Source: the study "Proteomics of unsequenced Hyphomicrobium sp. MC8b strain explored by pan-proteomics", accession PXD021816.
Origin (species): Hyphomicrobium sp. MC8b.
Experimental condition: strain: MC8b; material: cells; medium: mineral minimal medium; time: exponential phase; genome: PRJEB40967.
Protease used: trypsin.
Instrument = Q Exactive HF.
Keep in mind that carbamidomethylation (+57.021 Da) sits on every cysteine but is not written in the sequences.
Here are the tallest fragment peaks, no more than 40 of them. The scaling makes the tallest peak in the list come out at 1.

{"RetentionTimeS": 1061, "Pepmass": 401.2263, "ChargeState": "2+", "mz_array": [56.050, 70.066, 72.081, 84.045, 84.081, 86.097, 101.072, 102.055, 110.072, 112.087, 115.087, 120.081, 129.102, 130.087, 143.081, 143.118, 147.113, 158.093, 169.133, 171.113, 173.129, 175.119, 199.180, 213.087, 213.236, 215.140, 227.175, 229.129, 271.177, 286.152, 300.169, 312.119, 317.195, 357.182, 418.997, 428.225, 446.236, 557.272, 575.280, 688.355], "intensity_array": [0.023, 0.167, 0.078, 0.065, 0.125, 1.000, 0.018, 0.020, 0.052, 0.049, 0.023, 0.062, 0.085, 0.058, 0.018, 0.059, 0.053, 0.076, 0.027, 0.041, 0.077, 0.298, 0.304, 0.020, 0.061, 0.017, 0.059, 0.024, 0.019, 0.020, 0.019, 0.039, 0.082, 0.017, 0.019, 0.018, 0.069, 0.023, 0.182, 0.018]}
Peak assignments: {"y1+ +R": 175.119, "y3+ +AA": 317.195, "y4+ +E": 446.236, "y5+ +E": 575.280, "y6+ +I": 688.355, "b2+ +LI": 227.175, "y1-NH3+": 158.093, "y2-NH3+": 229.129, "y3-NH3+": 300.169, "y4-H2O+": 428.225, "y5-H2O+": 557.272, "a2+": 199.180, "internal AA-CO": 115.087, "internal AA": 143.081, "imm E-H2O": 84.045, "imm L/I": 86.097, "imm E": 102.055, "imm R-NH3": 112.087}
Match: LIEEAAR, favoured / ILEEAAR, outside chance